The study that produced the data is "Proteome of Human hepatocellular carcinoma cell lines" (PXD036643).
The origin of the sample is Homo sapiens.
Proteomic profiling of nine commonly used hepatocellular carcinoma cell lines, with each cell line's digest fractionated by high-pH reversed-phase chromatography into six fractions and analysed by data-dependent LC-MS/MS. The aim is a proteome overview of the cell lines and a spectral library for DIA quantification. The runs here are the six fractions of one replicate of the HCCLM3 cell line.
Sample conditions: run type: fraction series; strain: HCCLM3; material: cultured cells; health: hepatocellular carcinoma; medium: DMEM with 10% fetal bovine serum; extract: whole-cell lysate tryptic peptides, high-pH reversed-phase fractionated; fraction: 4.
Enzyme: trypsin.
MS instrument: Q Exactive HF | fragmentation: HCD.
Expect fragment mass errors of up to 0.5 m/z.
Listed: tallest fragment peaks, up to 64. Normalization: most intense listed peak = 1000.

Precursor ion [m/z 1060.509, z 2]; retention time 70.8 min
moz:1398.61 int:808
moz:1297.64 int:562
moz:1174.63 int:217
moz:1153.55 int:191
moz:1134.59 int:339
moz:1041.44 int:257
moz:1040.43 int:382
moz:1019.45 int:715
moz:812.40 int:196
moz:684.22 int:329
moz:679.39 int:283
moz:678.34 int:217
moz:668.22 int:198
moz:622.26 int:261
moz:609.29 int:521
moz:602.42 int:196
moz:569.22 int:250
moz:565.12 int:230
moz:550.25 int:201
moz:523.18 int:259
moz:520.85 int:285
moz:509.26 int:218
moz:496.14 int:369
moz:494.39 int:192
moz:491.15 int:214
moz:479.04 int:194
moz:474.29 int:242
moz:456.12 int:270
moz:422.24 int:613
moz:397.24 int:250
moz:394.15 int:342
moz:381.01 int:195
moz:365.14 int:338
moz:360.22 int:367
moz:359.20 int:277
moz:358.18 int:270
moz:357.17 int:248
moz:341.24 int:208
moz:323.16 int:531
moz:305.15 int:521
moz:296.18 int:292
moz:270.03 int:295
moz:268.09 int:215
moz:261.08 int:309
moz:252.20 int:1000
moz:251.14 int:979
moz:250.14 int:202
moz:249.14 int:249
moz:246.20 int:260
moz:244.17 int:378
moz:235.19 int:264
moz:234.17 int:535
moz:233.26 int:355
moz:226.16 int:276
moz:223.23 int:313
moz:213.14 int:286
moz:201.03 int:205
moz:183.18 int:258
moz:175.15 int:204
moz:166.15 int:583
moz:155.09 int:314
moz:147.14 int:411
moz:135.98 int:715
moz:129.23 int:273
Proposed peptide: IHNEDITYDELVLMMQR
Conf.: 99%
Chemical formula: C91H146N24O30S2 | Calculated monoisotopic mass: 2119.0078 Da | Share of listed intensity explained: 27% | Bonds covered: 10 of 16 | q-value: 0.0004 | Measured neutral mass: 2119.003 Da | Specificity: one end was not made by the enzyme | Stretches of unproven order: I1-H2, E4-D5, E10-V12, M14-Q16
Peak identities:
  175.15 y1
  565.12 y4
  678.34 y5
  1019.45 y8
  1134.59 y9
  1297.64 y10
  1398.61 y11
  251.14 b2
  365.14 b3
  609.29 b5
  223.23 a2
  135.98 imm Y